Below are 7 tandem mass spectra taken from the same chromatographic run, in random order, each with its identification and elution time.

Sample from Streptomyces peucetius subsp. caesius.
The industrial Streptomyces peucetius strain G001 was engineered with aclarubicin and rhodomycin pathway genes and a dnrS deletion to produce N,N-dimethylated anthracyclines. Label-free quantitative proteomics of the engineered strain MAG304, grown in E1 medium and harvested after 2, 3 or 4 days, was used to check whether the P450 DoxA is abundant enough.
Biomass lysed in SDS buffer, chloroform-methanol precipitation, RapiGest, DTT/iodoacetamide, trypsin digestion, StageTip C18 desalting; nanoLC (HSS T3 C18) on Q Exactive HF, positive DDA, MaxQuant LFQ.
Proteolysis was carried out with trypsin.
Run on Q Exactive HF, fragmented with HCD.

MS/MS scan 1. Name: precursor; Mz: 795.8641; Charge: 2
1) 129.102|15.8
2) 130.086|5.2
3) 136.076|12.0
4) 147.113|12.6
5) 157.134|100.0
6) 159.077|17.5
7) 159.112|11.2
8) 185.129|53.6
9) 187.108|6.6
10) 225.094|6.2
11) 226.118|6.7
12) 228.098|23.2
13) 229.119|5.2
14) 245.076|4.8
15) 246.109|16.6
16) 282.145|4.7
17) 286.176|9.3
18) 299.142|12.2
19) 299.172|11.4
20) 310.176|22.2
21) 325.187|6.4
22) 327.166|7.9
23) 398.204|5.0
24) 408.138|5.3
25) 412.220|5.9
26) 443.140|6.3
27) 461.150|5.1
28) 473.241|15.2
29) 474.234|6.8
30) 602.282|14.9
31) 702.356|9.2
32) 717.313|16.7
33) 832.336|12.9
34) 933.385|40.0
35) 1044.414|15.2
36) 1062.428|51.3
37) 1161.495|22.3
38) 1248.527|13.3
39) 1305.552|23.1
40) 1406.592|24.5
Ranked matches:
1. AITGSVETDDEYYK	99%
Fragment annotation:
157.134	a2
185.129	b2
1062.428	y8
933.385	y7
1406.592	y12
228.098	int TGS-18
1305.552	y11
1161.495	y9
310.176	y2
159.077	int TG
717.313	y5
246.109	int TGS
129.102	y1-18
473.241	y3
1044.414	y8-18
602.282	y4
1248.527	y10
832.336	y6
147.113	y1
136.076	Y immonium
159.112	int SV-28
286.176	b3
187.108	int SV
325.187	b4-18
412.220	b5-18
408.138	int DEY
130.086	y1-17
229.119	int VE
461.150	int ETDD
245.076	int DE
Recorded at 32.5 min

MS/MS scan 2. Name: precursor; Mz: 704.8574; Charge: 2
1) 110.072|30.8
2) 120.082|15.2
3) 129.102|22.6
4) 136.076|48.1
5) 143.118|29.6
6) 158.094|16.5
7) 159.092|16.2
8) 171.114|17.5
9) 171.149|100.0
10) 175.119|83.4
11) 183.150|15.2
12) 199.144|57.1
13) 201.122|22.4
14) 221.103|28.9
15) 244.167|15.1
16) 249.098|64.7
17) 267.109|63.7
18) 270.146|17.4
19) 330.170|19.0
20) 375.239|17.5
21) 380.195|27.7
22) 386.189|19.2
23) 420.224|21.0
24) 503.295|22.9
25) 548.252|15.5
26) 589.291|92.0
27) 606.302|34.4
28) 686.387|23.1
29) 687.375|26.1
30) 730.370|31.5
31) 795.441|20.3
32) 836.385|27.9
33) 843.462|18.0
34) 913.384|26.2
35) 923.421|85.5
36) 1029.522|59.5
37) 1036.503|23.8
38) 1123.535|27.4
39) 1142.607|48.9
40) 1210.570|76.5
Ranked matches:
1. VVSSLSTEWGTSR	99%
Fragment annotation:
171.149	a2
923.421	y8
175.119	y1
1210.570	y11
199.144	b2
606.302	y5
836.385	y7
1123.535	y10
1036.503	y9
420.224	y4
158.094	y1-17
159.092	W immonium
Recorded at 38.1 min

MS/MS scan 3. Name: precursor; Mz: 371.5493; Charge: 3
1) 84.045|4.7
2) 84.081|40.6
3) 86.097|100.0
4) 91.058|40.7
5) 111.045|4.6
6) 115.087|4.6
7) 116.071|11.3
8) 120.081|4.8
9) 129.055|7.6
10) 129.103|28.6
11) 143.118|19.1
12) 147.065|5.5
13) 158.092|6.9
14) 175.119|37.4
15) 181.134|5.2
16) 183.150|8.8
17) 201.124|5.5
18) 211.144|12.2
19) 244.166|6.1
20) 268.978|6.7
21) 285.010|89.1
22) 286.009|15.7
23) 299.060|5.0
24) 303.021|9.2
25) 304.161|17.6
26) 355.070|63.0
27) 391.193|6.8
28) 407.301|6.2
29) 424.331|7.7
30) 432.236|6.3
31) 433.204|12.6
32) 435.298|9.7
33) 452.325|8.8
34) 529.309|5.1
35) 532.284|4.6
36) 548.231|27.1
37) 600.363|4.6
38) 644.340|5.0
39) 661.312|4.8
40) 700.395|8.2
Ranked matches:
1. KLPLIDEER	99%
Fragment annotation:
86.097	L/I immonium
84.081	K-17 immonium
175.119	y1
548.231	y4
304.161	y2
433.204	y3
435.298	b4-17
452.325	b4
424.331	a4
158.092	y1-17
661.312	y5
84.045	E-18 immonium
Recorded at 34.6 min

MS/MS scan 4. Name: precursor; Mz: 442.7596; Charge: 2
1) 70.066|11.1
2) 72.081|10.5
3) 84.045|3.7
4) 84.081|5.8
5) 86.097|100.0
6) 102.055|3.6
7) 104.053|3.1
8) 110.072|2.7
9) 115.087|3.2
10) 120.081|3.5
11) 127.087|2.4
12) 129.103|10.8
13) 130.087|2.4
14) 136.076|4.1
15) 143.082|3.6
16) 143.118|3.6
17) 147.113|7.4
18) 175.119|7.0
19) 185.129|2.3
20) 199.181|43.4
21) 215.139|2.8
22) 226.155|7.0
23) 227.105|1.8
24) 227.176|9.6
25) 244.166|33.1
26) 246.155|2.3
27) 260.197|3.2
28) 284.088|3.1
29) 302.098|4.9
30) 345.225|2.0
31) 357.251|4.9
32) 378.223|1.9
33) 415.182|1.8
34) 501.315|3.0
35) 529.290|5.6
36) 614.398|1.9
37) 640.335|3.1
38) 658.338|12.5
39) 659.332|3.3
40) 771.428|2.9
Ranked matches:
1. LLEGDLPK	99%
Fragment annotation:
86.097	L/I immonium
199.181	a2
244.166	y2
658.338	y6
70.066	P immonium
129.103	y1-18
227.176	b2
147.113	y1
226.155	y2-18
84.081	K-17 immonium
529.290	y5
357.251	y3
302.098	int EGD
84.045	E-18 immonium
102.055	E immonium
284.088	int EGD-18
640.335	y6-18
771.428	y7
130.087	y1-17
415.182	int LEGD
Recorded at 34.7 min

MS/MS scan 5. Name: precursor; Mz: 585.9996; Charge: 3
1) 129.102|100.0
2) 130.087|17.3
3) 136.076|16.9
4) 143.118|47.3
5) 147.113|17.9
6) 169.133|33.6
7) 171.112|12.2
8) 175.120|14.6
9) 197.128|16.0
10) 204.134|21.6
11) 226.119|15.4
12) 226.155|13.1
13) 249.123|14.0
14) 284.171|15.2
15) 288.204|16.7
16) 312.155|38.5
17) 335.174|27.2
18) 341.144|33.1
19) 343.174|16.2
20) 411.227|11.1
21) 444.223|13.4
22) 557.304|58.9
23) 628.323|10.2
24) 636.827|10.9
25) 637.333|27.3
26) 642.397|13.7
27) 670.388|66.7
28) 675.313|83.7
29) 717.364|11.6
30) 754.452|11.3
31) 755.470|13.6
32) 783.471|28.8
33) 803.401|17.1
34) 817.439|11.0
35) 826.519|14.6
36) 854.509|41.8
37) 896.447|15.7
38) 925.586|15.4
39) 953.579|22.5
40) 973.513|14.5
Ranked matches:
1. RADTLILAVKPQDMGK	99%
Fragment annotation:
129.102	y1-18
675.313	y6
670.388	b6
557.304	b5
143.118	int AV-28
854.509	b8
341.144	int PQD
783.471	b7
335.174	y3
953.579	b9
204.134	y2
147.113	y1
130.087	y1-17
803.401	y7
343.174	b3
925.586	a9
226.119	int PQ
826.519	a8
973.513	y9
642.397	a6
444.223	b4
226.155	int KP
171.112	int AV
Recorded at 40.5 min

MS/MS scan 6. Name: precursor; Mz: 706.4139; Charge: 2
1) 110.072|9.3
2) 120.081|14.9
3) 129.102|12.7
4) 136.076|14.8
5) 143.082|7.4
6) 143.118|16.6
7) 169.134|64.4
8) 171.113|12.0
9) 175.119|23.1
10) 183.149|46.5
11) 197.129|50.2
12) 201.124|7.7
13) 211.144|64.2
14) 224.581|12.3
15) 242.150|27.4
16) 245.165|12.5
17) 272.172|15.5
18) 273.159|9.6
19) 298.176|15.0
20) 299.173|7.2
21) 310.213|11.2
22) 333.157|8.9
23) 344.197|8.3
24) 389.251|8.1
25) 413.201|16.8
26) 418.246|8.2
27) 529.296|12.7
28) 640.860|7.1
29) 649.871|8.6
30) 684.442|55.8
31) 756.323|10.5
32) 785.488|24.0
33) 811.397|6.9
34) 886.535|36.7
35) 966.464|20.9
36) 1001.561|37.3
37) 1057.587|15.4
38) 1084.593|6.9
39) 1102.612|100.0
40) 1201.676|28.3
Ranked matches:
1. LPVTDTTPVVTLR	99%
Fragment annotation:
1102.612	y10
169.134	int PV-28
211.144	b2
684.442	y6
197.129	int PV
183.149	a2
1001.561	y9
886.535	y8
1201.676	y11
785.488	y7
175.119	y1
413.201	int PVTD
298.176	int PVT
310.213	b3
649.871	y12^2+
389.251	y3
201.124	int VT
640.860	y12-18^2+
1084.593	y10-18
Probably mixed in: GIAGFPLTGGEQQH (2+, m/z 706.35): b2 171.113, b3 242.150, b4 299.173, y7 756.323, y9 966.464
Recorded at 46.0 min

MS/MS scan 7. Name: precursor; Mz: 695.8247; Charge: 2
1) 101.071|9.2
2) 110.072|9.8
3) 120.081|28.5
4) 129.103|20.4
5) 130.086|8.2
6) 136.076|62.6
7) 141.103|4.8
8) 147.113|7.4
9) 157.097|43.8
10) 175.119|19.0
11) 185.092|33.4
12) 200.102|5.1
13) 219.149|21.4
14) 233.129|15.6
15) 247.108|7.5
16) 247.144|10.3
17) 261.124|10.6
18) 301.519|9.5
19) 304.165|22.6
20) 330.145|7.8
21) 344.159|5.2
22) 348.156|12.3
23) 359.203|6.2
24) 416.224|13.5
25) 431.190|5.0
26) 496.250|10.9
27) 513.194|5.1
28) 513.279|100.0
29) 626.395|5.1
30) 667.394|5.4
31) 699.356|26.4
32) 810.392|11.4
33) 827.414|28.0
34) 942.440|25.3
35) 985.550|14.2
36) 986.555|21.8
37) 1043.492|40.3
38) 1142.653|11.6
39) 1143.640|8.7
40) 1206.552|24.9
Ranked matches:
1. SPYTDQWPGPSR	99%
Fragment annotation:
513.279	y5
136.076	Y immonium
157.097	a2
1043.492	y9
185.092	b2
827.414	y7
699.356	y6
942.440	y8
1206.552	y10
175.119	y1
233.129	int PY-28
416.224	y4
348.156	b3
810.392	y7-17
496.250	y5-17
261.124	int PY
101.071	Q immonium
330.145	b3-18
359.203	y3
431.190	b4-18
Recorded at 35.1 min